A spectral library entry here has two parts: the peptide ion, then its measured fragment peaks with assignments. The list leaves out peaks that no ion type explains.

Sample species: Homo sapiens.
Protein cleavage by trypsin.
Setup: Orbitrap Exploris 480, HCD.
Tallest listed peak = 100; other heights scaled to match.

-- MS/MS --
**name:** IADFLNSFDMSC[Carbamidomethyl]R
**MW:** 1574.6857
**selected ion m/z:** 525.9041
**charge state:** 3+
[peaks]
120.081 = 100% = immonium F
235.107 = 23% = internal SF
334.139 = 18% = internal ADF
422.183 = 46% = y3
553.225 = 50% = y4
560.311 = 12% = b5
668.247 = 97% = y5
744.356 = 11% = b7-NH3
815.311 = 16% = y6
902.347 = 19% = y7
Confidence in the match: 99%

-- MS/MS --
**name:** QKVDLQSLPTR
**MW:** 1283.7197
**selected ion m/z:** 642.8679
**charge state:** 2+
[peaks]
175.118 = 7% = y1
239.150 = 22% = b2-H2O
240.134 = 22% = b2-NH3
339.205 = 7% = b3-NH3
356.230 = 7% = b3
373.221 = 23% = y3
454.230 = 8% = b4-NH3
486.306 = 6% = y4
567.318 = 7% = b5-NH3
573.336 = 24% = y5
578.840 = 8% = y10^2
633.863 = 91% = parent-H2O^2
634.360 = 100% = parent-NH3^2
701.394 = 26% = y6
814.481 = 26% = y7
929.506 = 43% = y8
1028.573 = 55% = y9
Confidence in the match: 99%